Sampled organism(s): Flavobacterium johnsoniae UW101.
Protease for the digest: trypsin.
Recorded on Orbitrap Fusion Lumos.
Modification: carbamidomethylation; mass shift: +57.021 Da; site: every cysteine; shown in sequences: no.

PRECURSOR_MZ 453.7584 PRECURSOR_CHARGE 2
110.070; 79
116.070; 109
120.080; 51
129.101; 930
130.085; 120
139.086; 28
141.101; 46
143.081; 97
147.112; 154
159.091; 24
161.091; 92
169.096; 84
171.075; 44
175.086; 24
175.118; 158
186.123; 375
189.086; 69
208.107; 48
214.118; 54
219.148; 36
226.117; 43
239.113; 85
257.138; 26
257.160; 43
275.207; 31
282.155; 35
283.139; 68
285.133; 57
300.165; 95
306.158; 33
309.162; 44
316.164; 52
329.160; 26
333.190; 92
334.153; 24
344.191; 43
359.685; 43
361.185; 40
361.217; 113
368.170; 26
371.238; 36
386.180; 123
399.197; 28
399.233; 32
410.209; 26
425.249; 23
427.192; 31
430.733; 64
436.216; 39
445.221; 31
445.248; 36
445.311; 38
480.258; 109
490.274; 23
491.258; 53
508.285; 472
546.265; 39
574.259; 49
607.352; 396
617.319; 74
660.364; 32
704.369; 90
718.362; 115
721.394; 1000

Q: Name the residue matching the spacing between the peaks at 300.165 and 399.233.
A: With a residue mass of 99.068, valine (V) matches the gap of 99.068.

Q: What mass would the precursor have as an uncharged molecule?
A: Applying (m/z − 1.00728) × 2 yields 905.502 Da.

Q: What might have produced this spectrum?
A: GKNVFSVR (confidence 0.99)

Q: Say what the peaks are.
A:
721.394  y6
508.285  y4
607.352  y5
186.123  b2
175.118  y1
361.217  y3
300.165  b3
704.369  y6-17
169.096  b2-17
283.139  b3-17
214.118  NV internal
491.258  y4-17
120.080  immonium F
257.160  y2-17
344.191  y3-17
361.185  NVF internal
371.238  a4
445.248  parent-17^2
282.155  b3-18
399.233  b4
425.249  y7^2
490.274  y4-18
Further peaks fit a co-eluting peptide: STTHFWK/2 at m/z 453.72, with y1 147.112, b2 189.086, y2 333.190, b4 427.192, y3 480.258, b5 574.259, y4 617.319, y5 718.362